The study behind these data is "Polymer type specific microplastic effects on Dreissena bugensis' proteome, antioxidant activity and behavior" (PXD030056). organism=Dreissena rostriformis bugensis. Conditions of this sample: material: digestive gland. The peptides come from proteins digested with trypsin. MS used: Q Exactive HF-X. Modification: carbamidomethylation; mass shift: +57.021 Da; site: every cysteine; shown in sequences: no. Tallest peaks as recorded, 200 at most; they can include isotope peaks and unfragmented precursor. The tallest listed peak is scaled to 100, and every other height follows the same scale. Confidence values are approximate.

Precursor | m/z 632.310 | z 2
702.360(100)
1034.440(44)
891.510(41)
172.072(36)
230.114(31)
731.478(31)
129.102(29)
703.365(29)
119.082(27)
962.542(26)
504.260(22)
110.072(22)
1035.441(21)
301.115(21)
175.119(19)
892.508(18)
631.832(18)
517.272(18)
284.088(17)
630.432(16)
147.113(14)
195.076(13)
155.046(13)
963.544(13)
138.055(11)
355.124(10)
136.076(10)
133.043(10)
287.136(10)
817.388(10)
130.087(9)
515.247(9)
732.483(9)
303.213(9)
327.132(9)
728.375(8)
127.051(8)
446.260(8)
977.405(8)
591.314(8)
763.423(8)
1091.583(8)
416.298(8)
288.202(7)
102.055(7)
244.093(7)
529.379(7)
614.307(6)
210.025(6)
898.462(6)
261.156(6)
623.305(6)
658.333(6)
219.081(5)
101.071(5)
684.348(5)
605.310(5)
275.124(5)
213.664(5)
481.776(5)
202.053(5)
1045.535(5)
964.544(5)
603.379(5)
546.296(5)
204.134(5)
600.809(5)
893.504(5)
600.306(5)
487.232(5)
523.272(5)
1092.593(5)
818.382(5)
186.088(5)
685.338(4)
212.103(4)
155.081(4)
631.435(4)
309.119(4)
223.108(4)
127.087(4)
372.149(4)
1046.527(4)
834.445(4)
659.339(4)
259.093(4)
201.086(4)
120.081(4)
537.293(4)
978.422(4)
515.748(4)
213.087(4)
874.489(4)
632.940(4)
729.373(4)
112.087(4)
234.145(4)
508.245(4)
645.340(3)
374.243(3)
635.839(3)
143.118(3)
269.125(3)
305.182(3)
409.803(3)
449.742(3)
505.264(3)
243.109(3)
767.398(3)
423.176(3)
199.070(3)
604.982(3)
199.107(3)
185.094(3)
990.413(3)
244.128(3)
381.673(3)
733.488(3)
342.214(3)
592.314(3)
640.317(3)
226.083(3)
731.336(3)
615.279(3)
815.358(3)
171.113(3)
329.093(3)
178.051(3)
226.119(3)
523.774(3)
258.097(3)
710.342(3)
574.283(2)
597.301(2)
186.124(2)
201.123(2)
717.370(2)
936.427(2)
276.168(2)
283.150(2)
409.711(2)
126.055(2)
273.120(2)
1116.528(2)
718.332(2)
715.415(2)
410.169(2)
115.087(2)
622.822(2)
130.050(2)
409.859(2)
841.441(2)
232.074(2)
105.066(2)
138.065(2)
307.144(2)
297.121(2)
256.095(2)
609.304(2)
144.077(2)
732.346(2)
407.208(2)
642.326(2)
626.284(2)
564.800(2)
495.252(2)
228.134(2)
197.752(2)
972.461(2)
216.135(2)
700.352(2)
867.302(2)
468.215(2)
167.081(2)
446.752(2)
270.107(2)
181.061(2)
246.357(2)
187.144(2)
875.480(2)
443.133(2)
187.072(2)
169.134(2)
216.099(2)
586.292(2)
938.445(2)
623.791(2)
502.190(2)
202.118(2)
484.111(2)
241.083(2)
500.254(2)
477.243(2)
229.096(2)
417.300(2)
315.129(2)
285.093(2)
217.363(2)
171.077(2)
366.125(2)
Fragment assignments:
147.11 y1
204.13 y2
305.18 y3
591.31 y6
728.38 y7
841.44 y8
898.46 y9
449.74 y9(2+)
1045.54 y10
523.27 y10(2+)
219.08 b2
423.18 b4
129.10 y1-H2O
130.09 y1-NH3
186.12 y2-H2O
517.27 y5-NH3
574.28 y6-NH3
155.08 b2-CH4SO
623.31 parent-H2O(2+)
623.79 parent-NH3(2+)
101.07 Imm-Q
110.07 Imm-H
120.08 Imm-F
523.77 y10(2+) M+1
592.31 y6 M+1
729.37 y7 M+1
Best match: AM[Oxidation]FGLHGQTTGK - fairly high, 90%
Modified residues: oxidation on M2 | Molecular formula: C54H86N16O17S | Explained intensity: 14% | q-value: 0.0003 | Neutral mass: 1262.605 Da